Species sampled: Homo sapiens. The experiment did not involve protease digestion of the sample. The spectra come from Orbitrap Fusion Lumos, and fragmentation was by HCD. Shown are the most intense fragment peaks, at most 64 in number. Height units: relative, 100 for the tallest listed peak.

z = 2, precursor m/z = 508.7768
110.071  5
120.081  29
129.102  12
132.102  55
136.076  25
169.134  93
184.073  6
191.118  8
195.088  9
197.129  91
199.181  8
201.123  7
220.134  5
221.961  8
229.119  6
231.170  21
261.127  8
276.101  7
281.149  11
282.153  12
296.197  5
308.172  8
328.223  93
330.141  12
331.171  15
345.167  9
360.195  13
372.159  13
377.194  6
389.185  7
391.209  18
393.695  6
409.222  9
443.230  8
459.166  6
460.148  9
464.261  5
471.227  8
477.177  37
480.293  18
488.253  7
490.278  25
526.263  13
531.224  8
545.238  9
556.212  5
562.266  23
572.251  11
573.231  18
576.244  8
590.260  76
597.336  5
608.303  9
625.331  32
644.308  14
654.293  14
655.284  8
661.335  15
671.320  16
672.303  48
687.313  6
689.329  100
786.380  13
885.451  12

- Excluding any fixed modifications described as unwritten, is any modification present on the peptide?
  Yes, this peptide has oxidation on M4.

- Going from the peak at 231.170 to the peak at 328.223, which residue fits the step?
  Observed 97.053, residue mass 97.053, matched to proline (P).

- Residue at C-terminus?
  Leucine or isoleucine, i.e. L/I.

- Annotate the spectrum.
    132.102 y1 +I
  231.170 y2 +V
  328.223 y3 +P
  330.141 b3 +SNQ
  477.177 b4 +M(ox)
  590.260 b5 +L
  689.329 b6 +V
  786.380 b7 +P
  885.451 b8 +V
  184.073 b2-H2O
  459.166 b4-H2O
  460.148 b4-NH3
  526.263 b5-CH4SO
  572.251 b5-H2O
  573.231 b5-NH3
  625.331 b6-CH4SO
  671.320 b6-H2O
  672.303 b6-NH3
  562.266 a5
  661.335 a6
  169.134 internal VP-CO
  197.129 internal VP
  261.127 internal M(ox)L
  276.101 internal QM(ox)
  296.197 internal VPV
  360.195 internal M(ox)LV
  389.185 internal QM(ox)L
  488.253 internal QM(ox)LV

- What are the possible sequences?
  SNQM(ox)LVPVI
Probability correct: 0.95
Could also be: none found

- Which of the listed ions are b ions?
  b3, b4, b5, b6, b7 and b8.

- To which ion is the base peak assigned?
  The peak at m/z 689.329 is the ion b6, which here means the first 6 residues (SNQMLV), charge 1+.